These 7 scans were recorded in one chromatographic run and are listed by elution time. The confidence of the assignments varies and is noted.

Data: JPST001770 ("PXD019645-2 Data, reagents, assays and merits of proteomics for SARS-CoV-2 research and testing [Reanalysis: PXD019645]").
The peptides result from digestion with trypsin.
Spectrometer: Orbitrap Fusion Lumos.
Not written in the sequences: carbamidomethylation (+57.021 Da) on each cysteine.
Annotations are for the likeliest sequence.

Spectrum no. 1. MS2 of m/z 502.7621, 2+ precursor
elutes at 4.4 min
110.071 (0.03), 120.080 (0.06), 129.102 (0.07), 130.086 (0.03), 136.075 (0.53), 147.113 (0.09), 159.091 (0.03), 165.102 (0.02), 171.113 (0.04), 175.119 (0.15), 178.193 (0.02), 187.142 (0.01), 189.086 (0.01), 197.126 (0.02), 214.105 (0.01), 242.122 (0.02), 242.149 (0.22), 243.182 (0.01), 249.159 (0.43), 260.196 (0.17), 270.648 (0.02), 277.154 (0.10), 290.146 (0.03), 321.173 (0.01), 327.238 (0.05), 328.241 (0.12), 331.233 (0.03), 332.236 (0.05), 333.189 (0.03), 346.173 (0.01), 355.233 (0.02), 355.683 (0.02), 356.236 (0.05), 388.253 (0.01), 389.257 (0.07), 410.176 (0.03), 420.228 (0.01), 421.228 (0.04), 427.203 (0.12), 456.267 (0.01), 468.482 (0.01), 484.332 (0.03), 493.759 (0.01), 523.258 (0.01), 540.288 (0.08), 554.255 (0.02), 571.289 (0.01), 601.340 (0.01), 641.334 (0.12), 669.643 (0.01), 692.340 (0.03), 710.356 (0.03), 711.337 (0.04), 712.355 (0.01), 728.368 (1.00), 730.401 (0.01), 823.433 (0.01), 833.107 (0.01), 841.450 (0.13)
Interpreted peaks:
175.119	y1 +R
290.146	y2 +D
427.203	y3 +H
540.288	y4 +I
270.648	y4^2
641.334	y5 +T
321.173	y5^2
728.368	y6 +S
841.450	y7 +L
421.228	y7^2
277.154	b2 +YL
410.176	y3-NH3
523.258	y4-NH3
710.356	y6-H2O
711.337	y6-NH3
355.683	y6-H2O^2
823.433	y7-H2O
346.173	b3-H2O
249.159	a2
493.759	prec-H2O^2
189.086	int. ST
110.071	immonium H
136.075	immonium Y
Match: YLSTIHDR (prob. 0.99)
Mods: none | Molecular formula: C44H69N13O14 | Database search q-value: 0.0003 | Measured neutral mass: 1003.510 Da | Order taken from the database: none

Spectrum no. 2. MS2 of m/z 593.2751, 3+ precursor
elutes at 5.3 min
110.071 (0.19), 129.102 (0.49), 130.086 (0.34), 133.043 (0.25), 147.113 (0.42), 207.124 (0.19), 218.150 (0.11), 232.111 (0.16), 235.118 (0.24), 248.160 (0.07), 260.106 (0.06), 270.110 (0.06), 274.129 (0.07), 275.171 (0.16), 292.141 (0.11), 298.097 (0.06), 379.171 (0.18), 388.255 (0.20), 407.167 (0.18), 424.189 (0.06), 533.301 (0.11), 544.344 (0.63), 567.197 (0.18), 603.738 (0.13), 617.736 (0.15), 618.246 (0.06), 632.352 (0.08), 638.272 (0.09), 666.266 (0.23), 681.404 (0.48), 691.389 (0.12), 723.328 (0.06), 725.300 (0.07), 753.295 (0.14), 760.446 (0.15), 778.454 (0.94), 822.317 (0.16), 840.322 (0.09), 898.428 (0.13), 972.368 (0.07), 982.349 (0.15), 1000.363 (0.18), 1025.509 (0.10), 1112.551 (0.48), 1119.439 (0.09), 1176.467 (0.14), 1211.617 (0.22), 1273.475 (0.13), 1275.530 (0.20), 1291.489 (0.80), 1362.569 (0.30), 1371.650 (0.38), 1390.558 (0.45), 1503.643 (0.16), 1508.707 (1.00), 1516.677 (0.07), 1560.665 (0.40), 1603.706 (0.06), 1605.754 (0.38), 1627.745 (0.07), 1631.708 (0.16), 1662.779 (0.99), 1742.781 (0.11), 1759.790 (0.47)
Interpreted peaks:
147.113	y1 +K
218.150	y2 +A
275.171	y3 +G
388.255	y4 +L
544.344	y6 +GV
681.404	y7 +H
778.454	y8 +P
1025.509	y10 +SC
1112.551	y11 +S
1211.617	y12 +V
1371.650	y13 +C
1508.707	y14 +H
1605.754	y15 +P
1662.779	y16 +G
270.110	b3 +DGP
407.167	b4 +H
567.197	b5 +C
666.266	b6 +V
753.295	b7 +S
840.322	b8 +S
1000.363	b9 +C
617.736	b11^2 +PH
1291.489	b12 +G
1390.558	b13 +V
1503.643	b14 +L
1560.665	b15 +G
1631.708	b16 +A
129.102	y1-H2O
130.086	y1-NH3
822.317	b8-H2O
982.349	b9-H2O
1273.475	b12-H2O
379.171	a4
638.272	a6
725.300	a7
972.368	a9
1362.569	a13
1603.706	a16
207.124	int. PH-CO
232.111	int. CV-CO
235.118	int. PH
260.106	int. CV
292.141	int. GPH
298.097	int. HC
110.071	immonium H
133.043	immonium C(cam)
Match: DGPHCVSSCPHGVLGAK (prob. 0.99)
Mods: only the fixed ones | Molecular formula: C73H116N24O24S2 | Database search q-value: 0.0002 | Measured neutral mass: 1776.803 Da | Order taken from the database: none

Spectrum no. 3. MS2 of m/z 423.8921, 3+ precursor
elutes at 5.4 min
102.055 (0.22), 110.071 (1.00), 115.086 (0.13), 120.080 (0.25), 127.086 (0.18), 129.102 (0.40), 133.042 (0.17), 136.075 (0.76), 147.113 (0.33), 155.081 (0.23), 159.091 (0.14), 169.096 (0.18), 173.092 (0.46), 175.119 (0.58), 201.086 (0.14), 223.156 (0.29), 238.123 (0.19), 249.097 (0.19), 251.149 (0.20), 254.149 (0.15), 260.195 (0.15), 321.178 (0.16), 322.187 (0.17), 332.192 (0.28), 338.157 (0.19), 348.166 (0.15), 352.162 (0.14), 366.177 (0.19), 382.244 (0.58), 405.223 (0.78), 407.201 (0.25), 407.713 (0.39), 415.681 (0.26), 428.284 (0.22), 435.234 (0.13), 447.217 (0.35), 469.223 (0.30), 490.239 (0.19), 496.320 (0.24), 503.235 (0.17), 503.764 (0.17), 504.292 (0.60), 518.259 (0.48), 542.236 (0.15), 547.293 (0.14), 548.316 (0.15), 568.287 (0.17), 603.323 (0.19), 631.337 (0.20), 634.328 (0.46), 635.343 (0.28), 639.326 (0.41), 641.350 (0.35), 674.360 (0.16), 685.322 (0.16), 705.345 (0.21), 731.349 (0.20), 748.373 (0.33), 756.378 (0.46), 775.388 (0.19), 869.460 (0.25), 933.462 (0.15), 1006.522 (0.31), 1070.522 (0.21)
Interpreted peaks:
147.113	y1 +K
332.192	y3 +GQ
447.217	y4 +D
518.259	y5 +A
631.337	y6 +L
382.244	b4
639.326	b6 +PC
129.102	y1-H2O
133.042	immonium C(cam)
Match: KPGVPCLADGQK (prob. 0.90)
Mods: only the fixed ones | Molecular formula: C54H92N16O17S | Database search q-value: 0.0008 | Measured neutral mass: 1268.654 Da | Order taken from the database: K1-V4, P5-C6, G10-Q11
Likely co-fragmented peptide: AEHLDHVM(+15.99)FR, 3+, precursor 424.20. Ions: y1 175.119, b2 201.086, y2 322.187, y3 469.223, y4 568.287, y5 705.345, y7 933.462, y8 1070.522

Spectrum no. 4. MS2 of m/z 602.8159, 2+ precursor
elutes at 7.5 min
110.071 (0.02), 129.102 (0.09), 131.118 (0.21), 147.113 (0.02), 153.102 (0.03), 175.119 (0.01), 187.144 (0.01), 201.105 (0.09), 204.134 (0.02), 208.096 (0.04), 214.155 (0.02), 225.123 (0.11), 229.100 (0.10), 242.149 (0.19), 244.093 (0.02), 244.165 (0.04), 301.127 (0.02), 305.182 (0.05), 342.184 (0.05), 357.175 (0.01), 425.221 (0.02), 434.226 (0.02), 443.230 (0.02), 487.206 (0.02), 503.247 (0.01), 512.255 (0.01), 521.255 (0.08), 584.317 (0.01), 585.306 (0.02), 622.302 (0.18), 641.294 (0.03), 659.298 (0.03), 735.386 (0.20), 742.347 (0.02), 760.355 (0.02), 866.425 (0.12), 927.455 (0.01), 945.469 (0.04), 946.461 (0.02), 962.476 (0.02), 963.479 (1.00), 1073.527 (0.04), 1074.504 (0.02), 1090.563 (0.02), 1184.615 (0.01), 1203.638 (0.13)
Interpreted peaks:
147.113	y1 +K
204.134	y2 +G
305.182	y3 +T
434.226	y4 +E
521.255	y5 +S
622.302	y6 +T
735.386	y7 +I
866.425	y8 +M
963.479	y9 +P
242.149	b2 +LQ
129.102	y1-H2O
503.247	y5-H2O
945.469	y9-H2O
946.461	y9-NH3
1073.527	y10-H2O
1074.504	y10-NH3
225.123	b2-NH3
214.155	a2
201.105	int. PM-CO
229.100	int. PM
342.184	int. PMI
443.230	int. PMIT
Match: LQPMITSETGK (prob. 0.99)
Mods: none | Molecular formula: C51H89N13O18S | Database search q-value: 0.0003 | Measured neutral mass: 1203.617 Da | Order taken from the database: L1-Q2

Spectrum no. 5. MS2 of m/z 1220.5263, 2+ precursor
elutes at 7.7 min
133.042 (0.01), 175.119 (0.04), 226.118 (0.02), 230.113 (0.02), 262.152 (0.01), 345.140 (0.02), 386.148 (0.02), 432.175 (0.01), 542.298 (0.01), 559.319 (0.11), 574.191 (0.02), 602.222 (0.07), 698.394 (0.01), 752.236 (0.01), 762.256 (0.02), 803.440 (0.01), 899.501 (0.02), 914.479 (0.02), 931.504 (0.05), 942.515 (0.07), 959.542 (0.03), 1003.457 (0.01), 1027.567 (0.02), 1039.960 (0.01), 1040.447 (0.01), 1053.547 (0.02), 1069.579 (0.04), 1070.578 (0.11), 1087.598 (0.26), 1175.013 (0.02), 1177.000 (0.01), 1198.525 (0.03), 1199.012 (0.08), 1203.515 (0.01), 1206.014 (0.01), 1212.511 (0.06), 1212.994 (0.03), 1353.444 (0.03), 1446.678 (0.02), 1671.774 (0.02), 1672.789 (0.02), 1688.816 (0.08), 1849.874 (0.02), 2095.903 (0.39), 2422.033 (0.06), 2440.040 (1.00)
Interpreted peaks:
175.119	y1 +R
262.152	y2 +S
559.319	y5 +PSL
959.542	y8 +PFR
1087.598	y9 +Q
1688.816	y14
2095.903	y17 +SCC
230.113	b2 +TQ
345.140	b3 +D
432.175	b4 +S
752.236	b6 +CC
1353.444	b11
542.298	y5-NH3
698.394	y6-NH3
942.515	y8-NH3
1069.579	y9-H2O
1070.578	y9-NH3
1446.678	y12-NH3
1671.774	y14-NH3
574.191	b5-H2O
2440.040	prec
226.118	int. PQ
386.148	int. CPQ
602.222	int. PQCTD
133.042	immonium C(cam)
1672.789	y14-NH3+i
Match: TQDSCCPQCTDQPFRPSLSR (prob. 0.90)
Mods: only the fixed ones | Molecular formula: C97H154N32O36S3 | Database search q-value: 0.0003 | Measured neutral mass: 2439.038 Da | Order taken from the database: T1-Q2, P7-D11, P13-R15, P16-L18

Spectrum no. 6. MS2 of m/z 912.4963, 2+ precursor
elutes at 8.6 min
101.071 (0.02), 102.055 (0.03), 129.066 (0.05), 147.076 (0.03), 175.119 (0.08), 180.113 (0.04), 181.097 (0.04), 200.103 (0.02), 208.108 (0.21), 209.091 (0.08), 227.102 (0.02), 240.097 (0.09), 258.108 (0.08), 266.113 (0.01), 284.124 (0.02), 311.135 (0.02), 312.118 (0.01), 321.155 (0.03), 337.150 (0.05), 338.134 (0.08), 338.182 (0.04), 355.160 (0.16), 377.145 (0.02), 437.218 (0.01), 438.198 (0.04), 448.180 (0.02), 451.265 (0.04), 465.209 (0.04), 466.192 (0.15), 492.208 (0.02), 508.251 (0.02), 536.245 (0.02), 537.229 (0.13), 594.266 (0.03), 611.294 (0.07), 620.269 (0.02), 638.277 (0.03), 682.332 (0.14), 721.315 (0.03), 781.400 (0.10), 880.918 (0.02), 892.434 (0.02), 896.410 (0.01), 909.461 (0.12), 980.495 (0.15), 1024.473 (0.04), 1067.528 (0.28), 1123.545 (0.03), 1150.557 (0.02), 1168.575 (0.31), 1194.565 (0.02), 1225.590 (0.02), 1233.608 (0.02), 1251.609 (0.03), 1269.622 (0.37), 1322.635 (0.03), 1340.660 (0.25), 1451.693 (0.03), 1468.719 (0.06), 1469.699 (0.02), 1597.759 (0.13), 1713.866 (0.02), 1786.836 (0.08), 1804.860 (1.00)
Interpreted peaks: nothing assigned
Match: no confident match
Measured neutral mass: 1822.978 Da

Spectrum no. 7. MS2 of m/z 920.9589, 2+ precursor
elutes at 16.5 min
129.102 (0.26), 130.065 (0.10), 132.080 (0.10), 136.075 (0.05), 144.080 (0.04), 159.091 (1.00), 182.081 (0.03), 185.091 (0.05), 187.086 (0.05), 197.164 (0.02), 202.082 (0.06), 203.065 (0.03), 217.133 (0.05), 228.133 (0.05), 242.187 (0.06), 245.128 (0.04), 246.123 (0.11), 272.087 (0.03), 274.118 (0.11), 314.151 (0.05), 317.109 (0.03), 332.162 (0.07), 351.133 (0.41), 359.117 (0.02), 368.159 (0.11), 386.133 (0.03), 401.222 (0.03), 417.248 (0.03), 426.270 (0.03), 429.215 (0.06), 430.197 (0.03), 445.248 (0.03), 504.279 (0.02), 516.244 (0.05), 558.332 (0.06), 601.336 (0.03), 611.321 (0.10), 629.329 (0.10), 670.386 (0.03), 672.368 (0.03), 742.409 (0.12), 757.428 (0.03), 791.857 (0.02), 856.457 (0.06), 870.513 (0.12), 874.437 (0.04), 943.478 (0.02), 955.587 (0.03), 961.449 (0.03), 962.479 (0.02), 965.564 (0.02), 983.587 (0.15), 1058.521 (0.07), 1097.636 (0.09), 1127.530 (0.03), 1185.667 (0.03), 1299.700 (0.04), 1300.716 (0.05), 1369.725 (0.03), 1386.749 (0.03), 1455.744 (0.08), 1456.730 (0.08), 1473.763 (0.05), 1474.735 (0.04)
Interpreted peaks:
182.081	y1 +Y
368.159	y2 +W
242.187	b2 +KL
426.270	b4 +PS
670.386	b6 +PF
757.428	b7 +S
870.513	b8 +L
983.587	b9 +L
1097.636	b10 +N
1299.700	b12 +SD
1386.749	b13 +S
1473.763	b14 +S
965.564	b9-H2O
1369.725	b13-NH3
1455.744	b14-H2O
1456.730	b14-NH3
185.091	int. PS
202.082	int. NS
203.065	int. SD
217.133	int. PF-CO
228.133	int. LN
245.128	int. PF
246.123	int. SW-CO
274.118	int. SW
314.151	int. SPF-H2O
317.109	int. NSD
332.162	int. SPF
429.215	int. PSPF
430.197	int. LNSD
445.248	int. PFSL
516.244	int. PSPFS
558.332	int. PFSLL
629.329	int. PSPFSL
672.368	int. PFSLLN
136.075	immonium Y
159.091	immonium W
Match: KLPSPFSLLNSDSSWY (prob. 0.99)
Mods: none | Molecular formula: C86H125N19O26 | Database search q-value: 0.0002 | Measured neutral mass: 1839.903 Da | Order taken from the database: K1-L2, P3-S4, P5-F6, S11-D12